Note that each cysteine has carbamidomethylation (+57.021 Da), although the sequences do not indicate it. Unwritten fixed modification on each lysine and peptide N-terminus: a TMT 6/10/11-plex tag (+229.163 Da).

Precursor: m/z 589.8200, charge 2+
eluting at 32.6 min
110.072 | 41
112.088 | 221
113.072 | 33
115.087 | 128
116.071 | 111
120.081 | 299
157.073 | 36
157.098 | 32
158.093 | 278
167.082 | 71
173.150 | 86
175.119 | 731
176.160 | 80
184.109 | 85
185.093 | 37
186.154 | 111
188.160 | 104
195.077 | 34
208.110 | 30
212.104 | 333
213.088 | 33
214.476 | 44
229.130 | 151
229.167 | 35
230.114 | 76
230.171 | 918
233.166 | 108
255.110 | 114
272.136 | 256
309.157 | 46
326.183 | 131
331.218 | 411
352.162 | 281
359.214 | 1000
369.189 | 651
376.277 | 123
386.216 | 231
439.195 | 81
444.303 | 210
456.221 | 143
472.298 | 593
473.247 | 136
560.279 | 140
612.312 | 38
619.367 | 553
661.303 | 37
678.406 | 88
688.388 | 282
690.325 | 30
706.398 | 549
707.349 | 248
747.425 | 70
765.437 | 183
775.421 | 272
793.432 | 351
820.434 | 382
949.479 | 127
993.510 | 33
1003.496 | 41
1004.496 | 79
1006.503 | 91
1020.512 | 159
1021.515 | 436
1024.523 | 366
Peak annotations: 175.12 [y1 +R], 386.22 [y3 +PN], 473.25 [y4 +S], 560.28 [y5 +S], 707.35 [y6 +F], 820.43 [y7 +I], 359.21 [b1 +E], 472.30 [b2 +I], 619.37 [b3 +F], 706.40 [b4 +S], 793.43 [b5 +S], 158.09 [y1-NH3], 272.14 [y2-NH3], 369.19 [y3-NH3], 456.22 [y4-NH3], 690.33 [y6-NH3], 688.39 [b4-H2O], 775.42 [b5-H2O], 331.22 [a1], 444.30 [a2], 678.41 [a4], 765.44 [a5], 157.10 [int. SP-CO], 167.08 [int. SP-H2O], 184.11 [int. PN-CO], 185.09 [int. SP], 212.10 [int. PN], 112.09 [R-NH3 immonium], 120.08 [F immonium], 230.17 [intact tag]
What it could be:
#1 EIFSSPNR (confidence 90%)
Mods: only the fixed ones
Chemical formula: C49[13C]4H84N13[15N]O16
Precursor mass error: -3.4 ppm
Bond coverage: 6 of 7
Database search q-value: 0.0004
Neutral mass: 1177.625 Da
Stretches of unproven order: P6-N7

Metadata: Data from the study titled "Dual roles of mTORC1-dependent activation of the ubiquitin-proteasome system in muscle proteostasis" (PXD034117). The analysed material came from Mus musculus. Experimental condition: material: skeletal muscle. Enzyme used for proteolysis: trypsin. The instrument used was Q Exactive HF.